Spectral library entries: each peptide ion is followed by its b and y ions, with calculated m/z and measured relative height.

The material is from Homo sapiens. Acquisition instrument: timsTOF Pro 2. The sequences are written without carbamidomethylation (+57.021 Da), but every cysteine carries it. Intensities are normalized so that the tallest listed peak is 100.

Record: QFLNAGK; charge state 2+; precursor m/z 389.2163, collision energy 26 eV
275.171 (rel. 100) y3
276.134 (rel. 39) b2
389.214 (rel. 100) y4
389.218 (rel. 60) b3
502.298 (rel. 77) y5
649.367 (rel. 27) y6

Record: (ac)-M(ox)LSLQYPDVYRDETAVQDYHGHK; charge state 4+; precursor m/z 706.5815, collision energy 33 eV
303.137 (rel. 74) b2
321.161 (rel. 47) y5^2
341.193 (rel. 15) y3
390.169 (rel. 31) b3
442.704 (rel. 64) y7^2
478.252 (rel. 43) y4
492.238 (rel. 70) y8^2
503.253 (rel. 12) b4
527.757 (rel. 70) y9^2
631.312 (rel. 17) b5
641.315 (rel. 12) y5
700.315 (rel. 100) y12^2
756.342 (rel. 31) y6
778.366 (rel. 26) y13^2
859.898 (rel. 31) y14^2
884.401 (rel. 12) y7
885.406 (rel. 57) b14^2
909.432 (rel. 43) y15^2
983.469 (rel. 12) y8
1015.472 (rel. 56) y17^2
1054.506 (rel. 14) y9
1097.003 (rel. 62) y18^2

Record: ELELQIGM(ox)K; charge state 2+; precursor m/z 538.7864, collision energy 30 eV
243.134 (rel. 100) b2
351.170 (rel. 92) y3
464.254 (rel. 58) y4
705.396 (rel. 22) y6
834.439 (rel. 69) y7

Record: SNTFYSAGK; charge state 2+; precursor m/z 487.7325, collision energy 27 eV
202.082 (rel. 21) b2
275.171 (rel. 10) y3
303.130 (rel. 60) b3
362.203 (rel. 69) y4
450.198 (rel. 47) b4
525.267 (rel. 90) y5
672.335 (rel. 92) y6
773.383 (rel. 100) y7
828.352 (rel. 22) b8
887.426 (rel. 10) y8